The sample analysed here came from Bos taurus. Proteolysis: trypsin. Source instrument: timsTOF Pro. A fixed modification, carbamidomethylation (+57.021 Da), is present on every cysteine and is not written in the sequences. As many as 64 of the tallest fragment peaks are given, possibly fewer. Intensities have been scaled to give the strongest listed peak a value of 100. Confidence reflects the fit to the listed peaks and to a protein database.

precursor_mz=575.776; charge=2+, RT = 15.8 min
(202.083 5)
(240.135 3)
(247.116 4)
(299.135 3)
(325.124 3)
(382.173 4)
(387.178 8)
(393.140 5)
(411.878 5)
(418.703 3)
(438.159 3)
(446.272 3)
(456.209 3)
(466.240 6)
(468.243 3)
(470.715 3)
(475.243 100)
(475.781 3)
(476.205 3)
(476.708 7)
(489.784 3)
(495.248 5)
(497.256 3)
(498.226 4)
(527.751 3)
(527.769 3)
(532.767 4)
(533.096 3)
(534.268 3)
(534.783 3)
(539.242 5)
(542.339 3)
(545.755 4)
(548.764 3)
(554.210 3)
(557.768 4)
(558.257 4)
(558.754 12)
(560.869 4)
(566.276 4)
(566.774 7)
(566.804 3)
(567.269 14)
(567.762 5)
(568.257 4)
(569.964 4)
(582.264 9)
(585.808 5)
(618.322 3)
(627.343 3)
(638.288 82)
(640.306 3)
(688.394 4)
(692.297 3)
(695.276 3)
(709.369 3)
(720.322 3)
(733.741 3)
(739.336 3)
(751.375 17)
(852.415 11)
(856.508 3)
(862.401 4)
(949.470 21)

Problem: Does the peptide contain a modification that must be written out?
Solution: Negative.

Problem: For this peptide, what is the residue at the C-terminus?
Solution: The residue is arginine (R).

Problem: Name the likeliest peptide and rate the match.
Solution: SNPTIGYENR
Estimated confidence: 99%

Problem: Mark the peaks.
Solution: 638.288 = y5; 751.375 = y6; 852.415 = y7; 949.470 = y8; 475.243 = y8^2; 202.083 = b2; 299.135 = b3; 862.401 = b8; 466.240 = y8-18^2; 382.173 = b4-18; 495.248 = b5-18; 566.774 = parent-18^2; 567.269 = parent-17^2

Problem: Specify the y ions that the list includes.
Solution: y5, y6, y7 and y8.

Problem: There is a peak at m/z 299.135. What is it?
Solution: m/z 299.135 is identified as b3, representing the first 3 residues (SNP), charge 1+.

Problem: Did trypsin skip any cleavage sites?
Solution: No, none.